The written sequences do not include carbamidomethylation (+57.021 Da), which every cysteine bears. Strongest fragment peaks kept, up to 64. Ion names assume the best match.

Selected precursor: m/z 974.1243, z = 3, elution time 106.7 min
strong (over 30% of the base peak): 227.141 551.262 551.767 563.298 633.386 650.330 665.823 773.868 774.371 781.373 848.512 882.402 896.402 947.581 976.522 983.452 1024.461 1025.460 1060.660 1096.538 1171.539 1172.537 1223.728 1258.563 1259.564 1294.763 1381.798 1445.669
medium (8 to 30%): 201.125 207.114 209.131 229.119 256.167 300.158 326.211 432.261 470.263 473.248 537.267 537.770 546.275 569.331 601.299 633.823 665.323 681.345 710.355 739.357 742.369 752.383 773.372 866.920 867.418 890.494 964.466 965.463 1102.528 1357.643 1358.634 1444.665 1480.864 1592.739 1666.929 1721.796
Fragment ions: 563.298 is y_4; 650.330 is y_5; 781.373 is y_6; 896.402 is y_7; 1024.461 is y_8; 1171.539 is y_9; 1258.563 is y_10; 1357.643 is y_11; 1444.665 is y_12; 227.141 is b_2; 326.211 is b_3; 473.248 is b_4; 681.345 is b_6; 752.383 is b_7; 964.466 is b_9; 551.262 is b_10^2; 665.323 is b_12^2; 546.275 is y_4-NH3; 209.131 is b_2-H2O; 773.372 is b_14-H2O^2; 551.767 is b_10^2 isotope; 773.868 is b_14-H2O^2 isotope; 774.371 is b_14-H2O^2 2nd isotope; 965.463 is b_9 isotope; 1025.460 is y_8 isotope; 1172.537 is y_9 isotope; 1259.564 is y_10 isotope
Sequence: (ac)-AIVM(ox)AHAPDHVEFSVSFQDMSPQYR
Probability correct: 85%
PTMs: acetylation on the N-terminus and oxidation on M4 | Chemical formula: C129H190N34O40S2 | Precursor mass error: +6.5 ppm | Share of listed intensity explained: 47% | Bonds covered: 17 of 24 | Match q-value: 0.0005 | Neutral mass: 2919.351 Da | Order not shown by the fragments: A1-I2, A5-H6, P8-D9, V11-E12, P22-R25

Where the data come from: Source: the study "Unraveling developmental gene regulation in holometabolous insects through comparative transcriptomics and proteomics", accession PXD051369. Biological source: Bombyx mori. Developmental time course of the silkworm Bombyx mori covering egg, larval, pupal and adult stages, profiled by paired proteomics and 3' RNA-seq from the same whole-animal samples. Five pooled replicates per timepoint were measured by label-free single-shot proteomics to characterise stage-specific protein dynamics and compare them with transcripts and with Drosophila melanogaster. The sample: material: whole animal; time: egg, freshly laid (white); stage: egg. Protease used: trypsin. Instrument: Orbitrap Exploris 480, HCD.